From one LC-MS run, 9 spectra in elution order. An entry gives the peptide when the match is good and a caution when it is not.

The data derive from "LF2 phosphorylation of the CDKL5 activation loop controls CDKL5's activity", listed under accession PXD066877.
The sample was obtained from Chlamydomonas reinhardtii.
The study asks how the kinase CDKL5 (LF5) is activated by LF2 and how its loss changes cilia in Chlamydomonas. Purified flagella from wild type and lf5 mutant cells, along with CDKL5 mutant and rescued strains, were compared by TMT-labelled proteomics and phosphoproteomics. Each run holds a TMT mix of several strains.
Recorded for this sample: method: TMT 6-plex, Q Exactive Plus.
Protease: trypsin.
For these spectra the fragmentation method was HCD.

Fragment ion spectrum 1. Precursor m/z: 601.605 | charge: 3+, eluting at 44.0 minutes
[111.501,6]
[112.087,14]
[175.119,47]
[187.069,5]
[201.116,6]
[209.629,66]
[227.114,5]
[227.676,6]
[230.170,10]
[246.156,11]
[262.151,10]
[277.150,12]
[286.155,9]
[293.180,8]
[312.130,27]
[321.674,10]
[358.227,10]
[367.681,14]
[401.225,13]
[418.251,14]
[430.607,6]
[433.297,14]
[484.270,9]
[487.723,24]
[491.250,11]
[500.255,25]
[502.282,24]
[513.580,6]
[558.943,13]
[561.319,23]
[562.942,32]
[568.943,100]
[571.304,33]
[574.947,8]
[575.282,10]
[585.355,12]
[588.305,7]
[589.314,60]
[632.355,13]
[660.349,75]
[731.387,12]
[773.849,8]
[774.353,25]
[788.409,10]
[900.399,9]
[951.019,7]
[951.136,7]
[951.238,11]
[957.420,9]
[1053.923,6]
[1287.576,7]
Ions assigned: 175.12: y(1) +R, 418.25: y(3) +SR, 209.63: y(3) 2+, 367.68: y(7) 2+, 358.23: b(2) +(tmt)-GA, 502.28: b(4) +GS, 589.31: b(5) +S, 660.35: b(6) +A, 731.39: b(7) +A, 788.41: b(8) +G, 401.23: y(3)-NH3, 201.12: y(3)-NH3 2+, 487.72: y(11)-H3PO4 2+, 484.27: b(4)-H2O, 571.30: b(5)-H2O, 1287.58: b(15)-H3PO4, 561.32: a(5), 632.36: a(6), 568.94: precursor-H3PO4 3+, 112.09: immonium R-NH3, 230.17: cleaved tag
ID: (tmt)-GAGSSAAGGGS(ph)GSGDSRR
Reliability: 85%
Lower-ranked matches: (tmt)-GAGSSAAGGGSGS(ph)GDSRR (15%)
The site of the modification is ambiguous.
Order not shown by the fragments: G1-A2, G3-S4, G9-S11, G12-D15, S16-R17

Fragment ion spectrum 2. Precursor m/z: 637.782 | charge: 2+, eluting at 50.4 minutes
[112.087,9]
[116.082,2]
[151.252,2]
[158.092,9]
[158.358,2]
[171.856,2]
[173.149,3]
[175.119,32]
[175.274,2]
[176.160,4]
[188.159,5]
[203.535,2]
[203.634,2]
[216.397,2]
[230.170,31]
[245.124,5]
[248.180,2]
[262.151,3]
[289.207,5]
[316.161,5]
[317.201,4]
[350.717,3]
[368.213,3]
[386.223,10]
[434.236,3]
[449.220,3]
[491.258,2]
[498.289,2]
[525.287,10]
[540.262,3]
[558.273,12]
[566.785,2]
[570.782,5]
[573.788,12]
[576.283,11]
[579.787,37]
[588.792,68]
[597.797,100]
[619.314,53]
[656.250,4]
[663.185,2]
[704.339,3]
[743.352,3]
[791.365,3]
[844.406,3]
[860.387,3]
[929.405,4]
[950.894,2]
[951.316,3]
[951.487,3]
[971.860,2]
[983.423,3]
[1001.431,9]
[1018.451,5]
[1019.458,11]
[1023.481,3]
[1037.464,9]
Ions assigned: 175.12: y(1) +R, 262.15: y(2) +S, 434.24: y(4) +TA, 491.26: y(5) +G, 619.31: y(7) +GA, 791.37: y(9) +GD, 317.20: b(1) +(tmt)-S, 656.25: b(4) +S(ph)GD, 158.09: y(1)-NH3, 245.12: y(2)-NH3, 316.16: y(3)-NH3, 860.39: y(10)-H3PO4, 386.22: b(2)-H3PO4, 558.27: b(4)-H3PO4, 743.35: b(7)-H3PO4, 844.41: b(8)-H3PO4, 289.21: a(1), 588.79: precursor-H3PO4 2+, 112.09: immonium R-NH3, 230.17: cleaved tag
ID: (tmt)-SS(ph)GDGAGTASR
Reliability: 95%
Lower-ranked matches: -
Order not shown by the fragments: G3-D4, G5-A6, T8-A9

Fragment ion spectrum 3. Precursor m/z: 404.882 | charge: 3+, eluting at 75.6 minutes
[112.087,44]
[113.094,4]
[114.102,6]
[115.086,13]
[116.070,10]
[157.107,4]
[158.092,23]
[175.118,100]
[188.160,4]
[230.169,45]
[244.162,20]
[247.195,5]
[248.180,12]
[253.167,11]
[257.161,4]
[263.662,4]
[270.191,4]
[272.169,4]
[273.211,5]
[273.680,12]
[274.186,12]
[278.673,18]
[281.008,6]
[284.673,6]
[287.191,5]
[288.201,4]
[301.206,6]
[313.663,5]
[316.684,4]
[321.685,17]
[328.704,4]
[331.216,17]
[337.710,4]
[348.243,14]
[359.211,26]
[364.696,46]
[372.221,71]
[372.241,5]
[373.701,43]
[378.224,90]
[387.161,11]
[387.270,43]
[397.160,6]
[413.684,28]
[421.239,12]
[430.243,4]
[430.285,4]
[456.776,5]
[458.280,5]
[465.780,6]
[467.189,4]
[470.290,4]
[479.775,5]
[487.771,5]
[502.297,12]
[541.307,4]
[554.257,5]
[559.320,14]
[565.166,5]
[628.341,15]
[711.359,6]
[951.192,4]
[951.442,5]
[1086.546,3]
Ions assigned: 175.12: y(1) +R, 274.19: y(2) +V, 387.27: y(3) +L, 502.30: y(4) +D, 559.32: y(5) +G, 331.22: b(1) +(tmt)-T, 244.16: b(2) 2+ +R, 413.68: b(5) 2+ +S(ph)GD, 157.11: y(1)-H2O, 158.09: y(1)-NH3, 257.16: y(2)-NH3, 541.31: y(5)-H2O, 628.34: y(6)-H3PO4, 470.29: b(2)-NH3, 278.67: b(3)-H3PO4 2+, 364.70: b(5)-H3PO4 2+, 421.24: b(6)-H3PO4 2+, 372.22: precursor-H3PO4 3+, 112.09: immonium R-NH3, 230.17: cleaved tag
ID: (tmt)-TRS(ph)GDLVR
Reliability: 99%
Lower-ranked matches: -
Order not shown by the fragments: none

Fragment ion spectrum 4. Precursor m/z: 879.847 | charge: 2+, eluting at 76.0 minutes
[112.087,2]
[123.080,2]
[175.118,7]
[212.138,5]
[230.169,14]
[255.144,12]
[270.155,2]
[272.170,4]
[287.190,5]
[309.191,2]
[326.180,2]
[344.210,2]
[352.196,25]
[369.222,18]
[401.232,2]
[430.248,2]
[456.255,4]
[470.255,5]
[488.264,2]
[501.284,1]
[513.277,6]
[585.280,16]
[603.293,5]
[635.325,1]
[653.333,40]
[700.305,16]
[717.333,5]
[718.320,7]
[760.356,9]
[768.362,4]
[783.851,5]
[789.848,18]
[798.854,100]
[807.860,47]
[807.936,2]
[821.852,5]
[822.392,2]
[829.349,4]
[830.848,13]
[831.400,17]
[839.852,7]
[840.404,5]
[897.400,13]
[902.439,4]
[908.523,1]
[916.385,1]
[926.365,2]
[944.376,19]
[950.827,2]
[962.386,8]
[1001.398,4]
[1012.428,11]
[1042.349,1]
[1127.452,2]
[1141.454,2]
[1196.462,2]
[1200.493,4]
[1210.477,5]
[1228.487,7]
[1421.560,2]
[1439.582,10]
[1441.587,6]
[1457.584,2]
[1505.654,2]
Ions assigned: 175.12: y(1) +R, 272.17: y(2) +P, 369.22: y(3) +P, 456.26: y(4) +S, 513.28: y(5) +G, 717.33: y(7) +GM(ox), 287.19: b(1) +(tmt)-G, 344.21: b(2) +G, 401.23: b(3) +G, 1042.35: b(8), 255.14: y(2)-NH3, 352.20: y(3)-NH3, 653.33: y(7)-CH4SO, 768.36: y(8)-CH4SO, 897.40: y(9)-CH4SO, 1012.43: y(10)-CH4SO, 1127.45: y(11)-CH4SO, 470.26: b(4)-H3PO4, 585.28: b(5)-H3PO4, 700.31: b(6)-H3PO4, 829.35: b(7)-H3PO4, 944.38: b(8)-H3PO4, 1001.40: b(9)-H3PO4, 830.85: precursor-H3PO4 2+, 112.09: immonium R-NH3, 230.17: cleaved tag
ID: (tmt)-GGGS(ph)DDEDGM(ox)GSPPR
Reliability: 99%
Lower-ranked matches: -
Order not shown by the fragments: S4-D8, G9-M10

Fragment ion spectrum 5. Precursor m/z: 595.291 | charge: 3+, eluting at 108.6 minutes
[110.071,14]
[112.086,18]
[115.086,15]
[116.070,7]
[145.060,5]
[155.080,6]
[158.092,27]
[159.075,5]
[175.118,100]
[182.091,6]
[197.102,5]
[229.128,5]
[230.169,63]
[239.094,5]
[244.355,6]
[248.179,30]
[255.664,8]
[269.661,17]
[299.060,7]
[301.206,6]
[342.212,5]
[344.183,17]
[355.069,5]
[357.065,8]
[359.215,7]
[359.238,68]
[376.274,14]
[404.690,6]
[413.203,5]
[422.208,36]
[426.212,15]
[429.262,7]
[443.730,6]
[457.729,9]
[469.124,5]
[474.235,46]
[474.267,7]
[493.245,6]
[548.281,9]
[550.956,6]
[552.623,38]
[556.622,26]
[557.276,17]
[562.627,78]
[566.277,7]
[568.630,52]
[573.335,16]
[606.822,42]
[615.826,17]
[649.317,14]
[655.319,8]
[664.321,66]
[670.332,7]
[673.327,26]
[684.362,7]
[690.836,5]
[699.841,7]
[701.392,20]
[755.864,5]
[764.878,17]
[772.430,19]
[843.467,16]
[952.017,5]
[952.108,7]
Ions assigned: 175.12: y(1) +R, 359.24: y(3) +AL, 474.27: y(4) +D, 573.34: y(5) +V, 701.39: y(6) +Q, 772.43: y(7) +A, 843.47: y(8) +A, 359.22: b(1) +(tmt)-E, 474.24: b(2) +D, 344.18: b(4) 2+ +GR, 158.09: y(1)-NH3, 342.21: y(3)-NH3, 229.13: y(4)-NH3 2+, 684.36: y(6)-NH3, 670.33: b(4)-NH3, 422.21: b(6)-H3PO4 2+, 457.73: b(7)-H3PO4 2+, 493.25: b(8)-H3PO4 2+, 557.28: b(9)-H3PO4 2+, 664.32: b(11)-H3PO4 2+, 699.84: b(12)-H3PO4 2+, 562.63: precursor-H3PO4 3+, 112.09: immonium R-NH3, 230.17: cleaved tag
ID: (tmt)-EDGRSS(ph)AAQVDALR
Reliability: 60%
Lower-ranked matches: (tmt)-EDGRS(ph)SAAQVDALR (40%)
The site of the modification is ambiguous.

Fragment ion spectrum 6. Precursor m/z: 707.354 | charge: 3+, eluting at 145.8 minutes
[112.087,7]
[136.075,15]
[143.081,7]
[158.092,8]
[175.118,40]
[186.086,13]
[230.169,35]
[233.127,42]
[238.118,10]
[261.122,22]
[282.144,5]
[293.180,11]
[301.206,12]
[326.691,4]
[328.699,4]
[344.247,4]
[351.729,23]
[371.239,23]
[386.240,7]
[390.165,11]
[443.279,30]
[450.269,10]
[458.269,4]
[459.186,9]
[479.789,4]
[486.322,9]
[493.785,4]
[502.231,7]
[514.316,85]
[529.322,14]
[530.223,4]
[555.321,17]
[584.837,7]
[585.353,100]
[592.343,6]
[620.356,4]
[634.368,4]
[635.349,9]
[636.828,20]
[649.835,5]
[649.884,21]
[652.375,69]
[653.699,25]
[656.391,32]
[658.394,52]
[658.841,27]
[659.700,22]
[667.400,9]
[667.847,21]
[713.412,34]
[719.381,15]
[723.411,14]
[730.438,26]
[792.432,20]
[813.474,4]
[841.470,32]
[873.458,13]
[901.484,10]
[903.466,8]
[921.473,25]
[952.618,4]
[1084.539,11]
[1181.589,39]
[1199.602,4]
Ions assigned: 175.12: y(1) +R, 371.24: y(3) +PV, 458.27: y(4) +S, 555.32: y(5) +P, 652.38: y(6) +P, 326.69: y(6) 2+, 723.41: y(7) +A, 301.21: b(1) +(tmt)-A, 443.28: b(3) +AA, 514.32: b(4) +A, 585.35: b(5) +A, 656.39: b(6) +A, 713.41: b(7) +G, 841.47: b(8) +Q, 158.09: y(1)-NH3, 634.37: y(6)-H2O, 635.35: y(6)-NH3, 792.43: y(8)-H3PO4, 921.47: y(9)-H3PO4, 1084.54: y(10)-H3PO4, 1181.59: y(11)-H3PO4, 344.25: a(2), 486.32: a(4), 813.47: a(8), 143.08: int(AA), 186.09: int(GQ), 233.13: int(PY-CO), 261.12: int(PY), 282.14: int(PPS), 390.17: int(PYE), 112.09: immonium R-NH3, 136.08: immonium Y, 230.17: cleaved tag
ID: (tmt)-AAAAAAGQPYES(ph)APPSPVR
Reliability: 99%
Lower-ranked matches: -
Order not shown by the fragments: P9-S12, P17-V18

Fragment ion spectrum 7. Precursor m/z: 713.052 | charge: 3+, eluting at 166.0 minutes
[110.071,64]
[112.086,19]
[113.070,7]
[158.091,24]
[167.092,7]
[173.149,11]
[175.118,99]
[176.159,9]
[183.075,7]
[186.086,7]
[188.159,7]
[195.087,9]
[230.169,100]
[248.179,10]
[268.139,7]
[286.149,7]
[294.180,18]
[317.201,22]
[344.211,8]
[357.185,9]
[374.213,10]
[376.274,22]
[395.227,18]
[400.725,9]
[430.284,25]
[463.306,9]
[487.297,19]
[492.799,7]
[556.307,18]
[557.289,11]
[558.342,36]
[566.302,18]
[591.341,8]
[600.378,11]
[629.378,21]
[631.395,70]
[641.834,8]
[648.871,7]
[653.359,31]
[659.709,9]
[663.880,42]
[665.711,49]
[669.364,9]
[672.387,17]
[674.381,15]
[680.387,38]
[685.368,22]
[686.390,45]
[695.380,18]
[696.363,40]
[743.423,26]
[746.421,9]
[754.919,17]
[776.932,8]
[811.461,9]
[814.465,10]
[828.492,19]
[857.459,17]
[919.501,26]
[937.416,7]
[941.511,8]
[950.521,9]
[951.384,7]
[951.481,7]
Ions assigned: 175.12: y(1) +R, 374.21: y(3) +AQ, 487.30: y(4) +I, 600.38: y(5) +L, 828.49: y(7) +DL, 492.80: y(8) 2+ +R, 317.20: b(1) +(tmt)-S, 430.28: b(2) +L, 558.34: b(3) +Q, 629.38: b(4) +A, 743.42: b(5) +N, 814.47: b(6) +A, 158.09: y(1)-NH3, 286.15: y(2)-NH3, 357.19: y(3)-NH3, 811.46: y(7)-NH3, 648.87: y(12)-H3PO4 2+, 776.93: b(13)-H3PO4 2+, 680.39: precursor-H3PO4 3+, 112.09: immonium R-NH3, 230.17: cleaved tag
ID: (tmt)-SLQANAGT(ph)TRDLLIAQR
Reliability: 50%
Lower-ranked matches: (tmt)-SLQANAGTT(ph)RDLLIAQR (45%)
The site of the modification is ambiguous.

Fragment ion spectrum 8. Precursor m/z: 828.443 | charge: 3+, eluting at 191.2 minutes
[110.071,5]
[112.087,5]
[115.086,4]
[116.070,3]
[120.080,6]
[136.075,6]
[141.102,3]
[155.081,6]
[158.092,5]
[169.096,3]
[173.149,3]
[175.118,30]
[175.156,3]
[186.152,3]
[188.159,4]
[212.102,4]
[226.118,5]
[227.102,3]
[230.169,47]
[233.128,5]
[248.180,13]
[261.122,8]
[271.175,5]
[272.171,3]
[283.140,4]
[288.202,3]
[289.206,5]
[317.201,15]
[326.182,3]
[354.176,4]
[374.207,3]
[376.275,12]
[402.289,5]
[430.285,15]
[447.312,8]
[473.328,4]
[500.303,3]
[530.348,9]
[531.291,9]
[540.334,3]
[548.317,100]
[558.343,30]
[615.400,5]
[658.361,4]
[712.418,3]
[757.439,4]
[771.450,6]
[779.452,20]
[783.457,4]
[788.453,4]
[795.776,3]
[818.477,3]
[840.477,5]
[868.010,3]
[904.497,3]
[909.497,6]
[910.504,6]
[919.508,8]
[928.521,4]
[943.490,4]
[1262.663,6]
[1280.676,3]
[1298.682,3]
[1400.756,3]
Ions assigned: 175.12: y(1) +R, 288.20: y(2) +L, 548.32: y(4) +PY, 317.20: b(1) +(tmt)-S, 430.29: b(2) +L, 558.34: b(3) +Q, 712.42: b(5) +PG, 783.46: b(6) +A, 840.48: b(7) +G, 158.09: y(1)-NH3, 271.18: y(2)-NH3, 531.29: y(4)-NH3, 540.33: b(3)-H2O, 919.51: b(16)-H3PO4 2+, 289.21: a(1), 402.29: a(2), 530.35: a(3), 795.78: precursor-H3PO4 3+, 155.08: int(PG), 226.12: int(QP), 233.13: int(PY-CO), 261.12: int(PY), 283.14: int(QPG), 354.18: int(QPGA), 374.21: int(PYL), 112.09: immonium R-NH3, 136.08: immonium Y, 230.17: cleaved tag
ID: (tmt)-SLQPGAGAS(ph)SGK(tmt)GALDPYLR
Reliability: 55%
Lower-ranked matches: (tmt)-SLQPGAGASS(ph)GK(tmt)GALDPYLR (45%)
The site of the modification is ambiguous.

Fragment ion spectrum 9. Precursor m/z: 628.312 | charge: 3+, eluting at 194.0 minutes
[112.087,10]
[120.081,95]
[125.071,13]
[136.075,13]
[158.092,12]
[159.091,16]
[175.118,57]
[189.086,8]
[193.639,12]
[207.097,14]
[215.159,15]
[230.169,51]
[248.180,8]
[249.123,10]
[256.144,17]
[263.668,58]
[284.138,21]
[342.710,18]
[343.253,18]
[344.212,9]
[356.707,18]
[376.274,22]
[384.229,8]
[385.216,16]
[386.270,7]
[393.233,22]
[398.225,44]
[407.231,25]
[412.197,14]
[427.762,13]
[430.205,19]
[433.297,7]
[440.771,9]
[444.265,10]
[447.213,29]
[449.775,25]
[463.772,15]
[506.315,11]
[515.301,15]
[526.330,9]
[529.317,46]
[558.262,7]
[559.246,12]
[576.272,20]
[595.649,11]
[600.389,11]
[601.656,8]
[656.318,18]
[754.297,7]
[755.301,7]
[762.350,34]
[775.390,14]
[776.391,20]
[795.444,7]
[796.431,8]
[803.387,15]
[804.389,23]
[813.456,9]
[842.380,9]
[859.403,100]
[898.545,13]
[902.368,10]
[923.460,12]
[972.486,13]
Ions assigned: 175.12: y(1) +R, 576.27: y(5), 762.35: y(6) +W, 859.40: y(7) +P, 430.21: y(7) 2+, 972.49: y(8) +L, 386.27: b(1) +(tmt)-R, 193.64: b(1) 2+, 158.09: y(1)-NH3, 558.26: y(5)-H2O, 559.25: y(5)-NH3, 842.38: y(7)-NH3, 526.33: b(3)-H3PO4, 263.67: b(3)-H3PO4 2+, 356.71: b(4)-H3PO4 2+, 813.46: b(5)-H3PO4, 407.23: b(5)-H3PO4 2+, 447.21: b(5)-H2O 2+, 463.77: b(6)-H3PO4 2+, 595.65: precursor-H3PO4 3+, 412.20: int(PWQ), 112.09: immonium R-NH3, 159.09: immonium W, 230.17: cleaved tag
ID: (tmt)-RAS(ph)WTLPWQTGDR
Reliability: 99%
Lower-ranked matches: -
Order not shown by the fragments: A2-T5, Q9-D12